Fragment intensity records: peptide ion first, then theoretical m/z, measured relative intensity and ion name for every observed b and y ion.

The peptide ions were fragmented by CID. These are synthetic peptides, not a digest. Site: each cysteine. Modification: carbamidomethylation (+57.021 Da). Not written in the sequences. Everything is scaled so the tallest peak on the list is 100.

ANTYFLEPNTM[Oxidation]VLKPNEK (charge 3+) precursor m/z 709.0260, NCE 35
244.129 1 y4^2
276.155 1 y2
287.135 5 b3
364.719 1 y6^2
390.198 1 y3
414.253 1 y7^2
450.198 4 b4
487.251 2 y4
538.294 1 y9^2
595.316 2 y10^2
597.267 6 b5
615.346 2 y5
643.842 30 y11^2
708.364 1 y12^2
728.430 1 y6
764.906 69 y13^2
819.913 1 b14^2
827.499 1 y7
838.440 100 y14^2
839.393 37 b7
868.440 1 b15^2
919.971 46 y15^2
925.461 1 b16^2
936.446 1 b8
970.495 28 y16^2
974.534 1 y8
989.983 1 b17^2
1050.489 1 b9
1075.582 1 y9
1151.537 1 b10
1189.625 1 y10
1286.677 1 y11

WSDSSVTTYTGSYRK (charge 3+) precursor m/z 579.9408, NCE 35
274.119 6 b2
277.158 1 y4^2
303.214 1 y2
305.669 1 y5^2
356.193 3 y6^2
389.146 1 b3
437.725 2 y7^2
466.277 1 y3
476.178 2 b4
488.248 9 y8^2
538.772 27 y9^2
553.309 4 y4
563.210 7 b5
588.306 27 y10^2
610.331 5 y5
631.822 23 y11^2
662.278 1 b6
675.338 34 y12^2
711.378 5 y6
732.852 100 y13^2
763.326 2 b7
776.368 54 y14^2
796.355 13 b14^2
864.373 1 b8
874.442 1 y7
975.489 2 y8
1027.437 1 b9

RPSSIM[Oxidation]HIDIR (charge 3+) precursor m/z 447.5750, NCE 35
171.100 1 b3^2
175.119 7 y1
202.119 1 y3^2
214.616 1 b4^2
254.161 1 b2
271.158 2 b5^2
288.203 66 y2
327.190 4 y5^2
341.193 2 b3
344.676 2 b6^2
403.230 8 y3
413.205 10 b7^2
428.225 12 b4
457.250 1 y7^2
469.747 4 b8^2
516.314 21 y4
527.261 100 b9^2
541.309 7 b5
544.282 1 y9^2
583.803 3 b10^2
592.808 2 y10^2
653.373 7 y5
688.345 6 b6
800.408 1 y6
825.404 1 b7

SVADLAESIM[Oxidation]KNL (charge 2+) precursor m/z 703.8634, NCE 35
246.145 5 y2
258.145 2 b3
361.199 1 y6^2
373.172 4 b4
374.240 5 y3
486.256 11 b5
517.781 1 y9^2
521.275 8 y4
557.293 13 b6
581.295 25 b11^2
610.813 6 y11^2
634.359 5 y5
660.347 2 y12^2
686.336 100 b7
721.391 12 y6
773.368 7 b8
850.434 13 y7
886.452 6 b9
921.471 8 y8
1033.487 19 b10
1034.555 9 y9
1149.582 3 y10
1161.582 22 b11
1220.619 2 y11
1275.625 5 b12

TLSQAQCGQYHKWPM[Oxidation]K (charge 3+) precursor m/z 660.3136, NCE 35
196.104 1 y3^2
215.139 3 b2
289.144 1 y4^2
294.148 1 y2
302.171 1 b3
353.191 1 y5^2
391.201 1 y3
421.721 1 y6^2
430.230 1 b4
501.267 1 b5
503.252 1 y7^2
577.280 3 y4
629.325 4 b6
637.783 1 b11^2
675.808 4 y10^2
701.830 1 b12^2
705.375 1 y5
739.837 9 y11^2
775.356 19 y12^2
789.356 1 b7
794.870 2 b13^2
839.385 11 y13^2
842.434 1 y6
843.396 1 b14^2
846.377 1 b8
882.901 100 y14^2
916.914 1 b15^2
939.443 1 y15^2
974.436 1 b9
1005.497 1 y7
1137.499 1 b10
1190.578 1 y9
1274.558 1 b11
1350.608 1 y10

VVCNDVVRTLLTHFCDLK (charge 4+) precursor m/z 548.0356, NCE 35
188.116 1 y3^2
199.144 38 b2
260.197 81 y2
268.131 1 y4^2
307.481 1 y7^3
341.665 2 y5^2
345.176 1 y8^3
359.175 9 b3
375.224 1 y3
410.195 4 y6^2
460.718 6 y7^2
468.587 4 y11^3
471.745 3 b8^2
473.218 3 b4
501.610 4 y12^3
503.273 7 b13^3
517.260 6 y8^2
522.269 20 b9^2
534.633 21 y13^3
535.254 13 y4
552.296 1 b14^3
572.975 9 y14^3
573.802 2 y9^2
588.245 5 b5
605.640 5 b15^3
624.326 1 y10^2
635.353 6 b11^2
682.323 7 y5
685.877 3 b12^2
687.313 2 b6
697.356 100 y17^3
702.377 9 y11^2
751.911 2 y12^2
754.406 3 b13^2
786.381 14 b7
801.445 3 y13^2
819.382 3 y6
827.940 2 b14^2
907.956 1 b15^2
915.980 17 y15^2
920.429 4 y7
942.483 1 b8
965.469 3 b16^2
995.995 1 y16^2
1033.514 3 y8
1043.530 1 b9
1045.530 1 y17^2
1146.598 1 y9
1156.614 1 b10

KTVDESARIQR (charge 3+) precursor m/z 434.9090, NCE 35
152.092 1 y2^2
165.113 1 b3^2
175.119 3 y1
208.634 1 y3^2
222.626 1 b4^2
230.150 1 b2
286.685 1 y4^2
287.148 1 b5^2
303.178 2 y2
322.204 1 y5^2
329.218 1 b3
330.664 1 b6^2
366.182 25 b7^2
416.262 3 y3
430.241 1 y7^2
444.233 6 b8^2
444.245 6 b4
487.754 17 y8^2
500.775 1 b9^2
564.804 1 b10^2
572.363 1 y4
573.288 2 b5
587.812 100 y10^2
643.400 1 y5
660.320 1 b6
730.432 1 y6
731.357 1 b7
974.501 1 y8
1000.542 1 b9

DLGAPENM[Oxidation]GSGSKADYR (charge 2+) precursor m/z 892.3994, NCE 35
286.140 4 b3
338.182 79 y2
357.177 4 b4
442.217 1 y8^2
453.209 3 y3
454.230 1 b5
524.246 6 y4
544.245 1 y10^2
583.272 2 b6
601.267 6 y11^2
652.341 3 y5
665.788 2 y12^2
666.298 1 b14^2
697.315 2 b7
714.315 100 y13^2
723.812 2 b15^2
739.373 5 y6
749.833 6 y14^2
778.344 31 y15^2
796.395 10 y7
805.344 4 b16^2
834.886 65 y16^2
844.351 5 b8
883.427 54 y8
901.372 1 b9
940.448 14 y9
988.404 1 b10
1045.426 1 b11
1087.484 6 y10
1132.458 2 b12
1201.527 10 y11
1260.552 3 b13
1330.569 2 y12
1331.590 11 b14
1427.622 28 y13
1446.617 77 b15
1498.659 1 y14
1555.681 1 y15
1609.680 3 b16

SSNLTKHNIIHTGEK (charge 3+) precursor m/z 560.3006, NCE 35
167.092 1 y3^2
175.071 7 b2
276.155 2 y2
286.145 6 y5^2
289.114 9 b3
316.174 2 b6^2
333.177 7 y3
399.229 2 y7^2
402.198 14 b4
434.225 13 y4
441.725 34 b8^2
456.251 13 y8^2
498.267 61 b9^2
503.246 15 b5
554.809 15 b10^2
571.283 29 y5
588.828 10 y10^2
623.339 15 b11^2
631.341 8 b6
639.352 77 y11^2
673.862 8 b12^2
684.367 58 y6
695.894 53 y12^2
702.373 10 b13^2
752.915 100 y13^2
766.894 65 b14^2
768.400 6 b7
796.431 9 y14^2
797.452 14 y7
882.443 3 b8
911.495 11 y8
995.527 1 b9
1048.553 4 y9
1108.611 4 b10
1176.648 1 y10
1245.670 1 b11
1403.739 1 b13

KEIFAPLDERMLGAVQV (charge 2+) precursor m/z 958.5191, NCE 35
345.213 3 y3
371.229 5 b3
416.250 2 y4
437.252 2 y8^2
473.272 3 y5
518.297 7 b4
522.274 1 b9^2
559.287 2 y10^2
586.356 2 y6
589.334 26 b5
600.325 5 b10^2
664.356 2 y12^2
686.387 7 b6
717.396 3 y7
722.387 6 b12^2
750.898 4 b13^2
773.408 3 y14^2
786.416 18 b14^2
799.471 12 b7
835.950 37 b15^2
873.497 13 y8
894.472 35 y16^2
899.980 57 b16^2
914.498 50 b8
1002.540 50 y9
1043.541 7 b9
1117.567 10 y10
1199.642 6 b10
1230.651 6 y11
1327.704 100 y12
1330.682 7 b11
1398.741 24 y13
1443.766 13 b12
1500.788 2 b13
1545.809 15 y14
1571.825 5 b14
1658.893 6 y15
1670.893 9 b15
1787.936 2 y16

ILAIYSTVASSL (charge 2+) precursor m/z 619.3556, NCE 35
219.134 36 y2
227.175 23 b2
298.213 31 b3
306.166 26 y3
377.203 30 y4
411.297 23 b4
476.271 42 y5
574.360 100 b5
577.319 38 y6
661.392 28 b6
664.351 97 y7
762.440 25 b7
827.415 65 y8
861.508 49 b8
932.545 35 b9
940.499 18 y9
1011.536 12 y10
1019.577 55 b10
1106.609 27 b11
1124.620 6 y11